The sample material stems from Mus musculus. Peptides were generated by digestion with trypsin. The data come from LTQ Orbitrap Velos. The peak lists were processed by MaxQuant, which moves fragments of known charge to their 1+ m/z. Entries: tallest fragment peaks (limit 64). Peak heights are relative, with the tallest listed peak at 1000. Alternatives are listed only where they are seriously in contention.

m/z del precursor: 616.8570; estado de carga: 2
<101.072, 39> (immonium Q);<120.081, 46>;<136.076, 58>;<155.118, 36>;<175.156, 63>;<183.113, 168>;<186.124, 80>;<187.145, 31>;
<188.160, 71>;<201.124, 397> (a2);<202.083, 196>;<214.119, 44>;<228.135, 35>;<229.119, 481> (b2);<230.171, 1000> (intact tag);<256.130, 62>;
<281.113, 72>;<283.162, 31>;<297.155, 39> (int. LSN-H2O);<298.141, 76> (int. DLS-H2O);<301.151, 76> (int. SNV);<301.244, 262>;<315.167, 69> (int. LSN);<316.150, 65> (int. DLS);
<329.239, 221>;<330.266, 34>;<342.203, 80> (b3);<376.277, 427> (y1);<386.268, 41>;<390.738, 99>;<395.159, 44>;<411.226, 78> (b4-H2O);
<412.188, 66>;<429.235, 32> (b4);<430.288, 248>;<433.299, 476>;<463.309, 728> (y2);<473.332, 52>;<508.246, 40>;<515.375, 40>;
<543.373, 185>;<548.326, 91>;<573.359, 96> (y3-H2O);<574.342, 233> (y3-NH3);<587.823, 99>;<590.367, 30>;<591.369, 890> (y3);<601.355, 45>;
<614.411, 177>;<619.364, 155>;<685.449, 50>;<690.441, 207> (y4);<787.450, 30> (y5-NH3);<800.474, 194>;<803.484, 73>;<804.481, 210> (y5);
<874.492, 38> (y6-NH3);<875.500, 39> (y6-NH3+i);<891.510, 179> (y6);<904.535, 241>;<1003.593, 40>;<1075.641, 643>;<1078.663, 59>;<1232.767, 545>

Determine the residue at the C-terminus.
Lysine, i.e. K.

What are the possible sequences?
LDLSNVQSK[TMT6plex] (confident)

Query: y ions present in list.
y1, y2, y3, y4, y5 and y6.

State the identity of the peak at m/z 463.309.
Peak m/z 463.309 -> y2: the last 2 residues (SK), charge 1+.

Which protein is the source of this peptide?
Microtubule-associated protein tau (Mapt, P10637), residues 574 to 582 (not unique: other genes encoding it, 1).